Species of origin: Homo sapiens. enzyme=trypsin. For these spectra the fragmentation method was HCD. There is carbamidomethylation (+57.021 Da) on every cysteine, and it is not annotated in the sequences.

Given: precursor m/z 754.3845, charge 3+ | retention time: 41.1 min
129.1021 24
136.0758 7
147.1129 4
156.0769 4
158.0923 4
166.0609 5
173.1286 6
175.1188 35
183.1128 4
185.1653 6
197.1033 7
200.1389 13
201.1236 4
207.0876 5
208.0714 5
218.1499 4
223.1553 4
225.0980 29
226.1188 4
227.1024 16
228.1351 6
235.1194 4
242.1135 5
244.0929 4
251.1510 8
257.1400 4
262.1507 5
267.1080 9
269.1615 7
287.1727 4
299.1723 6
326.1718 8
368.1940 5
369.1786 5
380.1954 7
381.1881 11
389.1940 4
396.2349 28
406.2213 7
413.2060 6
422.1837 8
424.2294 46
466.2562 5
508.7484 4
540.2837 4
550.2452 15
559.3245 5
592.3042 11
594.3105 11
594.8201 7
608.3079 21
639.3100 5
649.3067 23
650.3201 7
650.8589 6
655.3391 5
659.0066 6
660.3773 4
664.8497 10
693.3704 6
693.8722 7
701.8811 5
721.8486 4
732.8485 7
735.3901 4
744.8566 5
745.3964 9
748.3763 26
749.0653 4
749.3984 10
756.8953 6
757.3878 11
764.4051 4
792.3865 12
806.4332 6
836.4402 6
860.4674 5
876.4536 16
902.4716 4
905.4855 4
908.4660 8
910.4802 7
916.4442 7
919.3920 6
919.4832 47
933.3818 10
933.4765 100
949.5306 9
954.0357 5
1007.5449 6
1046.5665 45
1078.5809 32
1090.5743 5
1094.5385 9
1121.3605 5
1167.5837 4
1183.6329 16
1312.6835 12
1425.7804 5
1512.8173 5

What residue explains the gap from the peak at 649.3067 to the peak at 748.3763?
Gap: 99.0696 | Match: valine (V) | Residue mass: 99.0684

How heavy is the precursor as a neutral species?
2260.132 Da, found by subtracting 1.00728 from the m/z and multiplying the difference by 3.

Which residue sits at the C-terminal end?
The residue is arginine (R).

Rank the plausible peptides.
{"AKSHPEVSIEHLGQVVQCSR": "almost certain"}

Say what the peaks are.
919.4832 -> y16++; 424.2294 -> b4; 175.1188 -> y1; 396.2349 -> a4; 748.3763 -> y6; 649.3067 -> y5; 608.3079 -> b11++; 550.2452 -> y4; 200.1389 -> b2; 757.3878 -> b14++; 592.3042 -> y10++; 749.3984 -> b7; 664.8497 -> b12++; 267.1080 -> y4-NH3++; 326.1718 -> internal PEV; 422.1837 -> y3; 269.1615 -> b3-H2O; 380.1954 -> internal IEH; 693.8722 -> b13++ isotope; 650.3201 -> b6; 916.4442 -> y8-NH3; 406.2213 -> b4-H2O; 756.8953 -> y13++; 413.2060 -> internal PEVS; 806.4332 -> y14++; 299.1723 -> internal LGQ; 836.4402 -> b8; 693.3704 -> b13++; 262.1507 -> y2; 466.2562 -> b9-H2O++; 287.1727 -> b3; 183.1128 -> b2-NH3; 158.0923 -> y1-NH3

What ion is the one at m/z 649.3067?
The peak at m/z 649.3067 comes from y5, that is, the last 5 residues (VQCSR), charge 1+.

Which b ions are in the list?
b2, b3, b4, b6, b7, b8, b11, b12, b13 and b14.

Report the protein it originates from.
Mucin-5AC (MUC5AC, P98088), residues 1794 to 1813.